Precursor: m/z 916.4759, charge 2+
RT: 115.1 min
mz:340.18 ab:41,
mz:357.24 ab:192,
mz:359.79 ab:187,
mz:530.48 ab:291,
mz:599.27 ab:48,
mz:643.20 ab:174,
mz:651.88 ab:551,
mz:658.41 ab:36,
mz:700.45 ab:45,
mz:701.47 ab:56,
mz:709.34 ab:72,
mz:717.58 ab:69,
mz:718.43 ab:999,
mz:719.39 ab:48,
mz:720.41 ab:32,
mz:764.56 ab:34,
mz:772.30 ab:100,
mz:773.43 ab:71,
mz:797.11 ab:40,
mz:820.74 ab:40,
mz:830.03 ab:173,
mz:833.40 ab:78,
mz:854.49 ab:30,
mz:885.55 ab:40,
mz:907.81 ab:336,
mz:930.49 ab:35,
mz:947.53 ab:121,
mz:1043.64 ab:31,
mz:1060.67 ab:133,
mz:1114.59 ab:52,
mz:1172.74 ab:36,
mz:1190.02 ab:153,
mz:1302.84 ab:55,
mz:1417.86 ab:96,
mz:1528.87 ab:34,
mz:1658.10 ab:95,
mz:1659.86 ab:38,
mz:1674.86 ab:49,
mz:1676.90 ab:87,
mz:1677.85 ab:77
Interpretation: (ac)-MLQDLELNDGK(tmt)ER (99%)
Modifications: acetylation on the N-terminus and a TMT 6/10/11-plex tag on K11 | Error: +1.3 ppm | Share of listed intensity explained: 77% | Backbone bonds with an ion: 9 of 12 | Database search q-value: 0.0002 | Organism: Paratrimastix pyriformis | Precursor neutral mass: 1830.937 Da
Ion assignments:
718.43	y4
651.88	y9^2+
907.81	precursor-H2O^2+
530.48	b4
643.20	b5 or y9-H2O^2+
830.03	y12^2+
1190.02	y8
1060.67	y7
947.53	y6
772.30	b6
1417.86	y10
1658.10	b12
833.40	y5
709.34	y10^2+
701.47	y4-NH3
1302.84	y9
1114.59	b9
719.39	y4 13C
885.55	b7
1172.74	y8-NH3
930.49	y6-NH3
764.56	y11-H2O^2+
1043.64	y7-NH3

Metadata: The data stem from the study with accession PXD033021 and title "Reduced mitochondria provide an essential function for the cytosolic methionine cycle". The material is from Paratrimastix pyriformis. Sample conditions: material: cells; tmt channels: differential centrifugation subcellular fractions (LOPIT). The digest was prepared with trypsin. The fragmentation method was CID, and the measurements were made on Orbitrap Fusion. The fragment scans are low resolution (about ±0.5 m/z).